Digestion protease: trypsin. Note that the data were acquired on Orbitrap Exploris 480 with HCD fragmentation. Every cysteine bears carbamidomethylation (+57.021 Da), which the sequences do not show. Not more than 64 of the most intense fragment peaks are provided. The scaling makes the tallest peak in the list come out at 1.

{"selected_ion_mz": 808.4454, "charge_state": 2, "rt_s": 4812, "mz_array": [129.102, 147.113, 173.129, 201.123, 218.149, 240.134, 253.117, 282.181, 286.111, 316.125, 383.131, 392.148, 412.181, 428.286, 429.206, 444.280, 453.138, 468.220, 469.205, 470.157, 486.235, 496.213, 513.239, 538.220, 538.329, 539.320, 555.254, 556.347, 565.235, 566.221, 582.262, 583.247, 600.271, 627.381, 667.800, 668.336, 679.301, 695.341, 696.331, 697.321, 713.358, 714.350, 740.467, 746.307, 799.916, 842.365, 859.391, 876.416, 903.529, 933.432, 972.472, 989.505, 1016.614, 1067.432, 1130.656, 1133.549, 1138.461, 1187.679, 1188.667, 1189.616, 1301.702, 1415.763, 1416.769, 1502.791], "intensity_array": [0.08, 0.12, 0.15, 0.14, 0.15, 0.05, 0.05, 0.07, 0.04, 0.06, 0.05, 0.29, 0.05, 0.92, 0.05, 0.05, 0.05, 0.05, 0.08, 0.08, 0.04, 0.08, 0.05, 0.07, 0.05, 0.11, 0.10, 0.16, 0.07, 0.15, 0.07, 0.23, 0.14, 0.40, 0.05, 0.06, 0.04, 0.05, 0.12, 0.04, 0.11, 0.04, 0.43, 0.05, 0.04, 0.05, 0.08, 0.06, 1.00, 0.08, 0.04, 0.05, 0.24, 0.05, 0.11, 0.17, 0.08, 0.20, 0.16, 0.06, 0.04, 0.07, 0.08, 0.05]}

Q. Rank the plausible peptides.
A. ISGGNGNIYLAQPLAK - 99%

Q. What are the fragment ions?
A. 147.11 [y(1)] | 218.15 [y(2)] | 428.29 [y(4)] | 556.35 [y(5)] | 627.38 [y(6)] | 740.47 [y(7)] | 903.53 [y(8)] | 1016.61 [y(9)] | 1130.66 [y(10)] | 1187.68 [y(11)] | 1415.76 [y(14)] | 1502.79 [y(15)] | 201.12 [b(2)] | 429.21 [b(5)] | 486.24 [b(6)] | 600.27 [b(7)] | 713.36 [b(8)] | 876.42 [b(9)] | 989.51 [b(10)] | 129.10 [y(1)-H2O] | 539.32 [y(5)-NH3] | 240.13 [b(3)-H2O] | 412.18 [b(5)-NH3] | 468.22 [b(6)-H2O] | 469.21 [b(6)-NH3] | 582.26 [b(7)-H2O] | 583.25 [b(7)-NH3] | 695.34 [b(8)-H2O] | 696.33 [b(8)-NH3] | 859.39 [b(9)-NH3] | 972.47 [b(10)-NH3] | 173.13 [a(2)] | 282.18 [internal PLA] | 316.13 [internal SGGN] | 1416.77 [y(14) isotope]

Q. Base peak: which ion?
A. Ion: y(8). m/z: 903.529. Corresponds to the last 8 residues (YLAQPLAK), charge 1+.

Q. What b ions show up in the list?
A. b2, b5, b6, b7, b8, b9 and b10.

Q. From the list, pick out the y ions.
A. y1, y2, y4, y5, y6, y7, y8, y9, y10, y11, y14 and y15.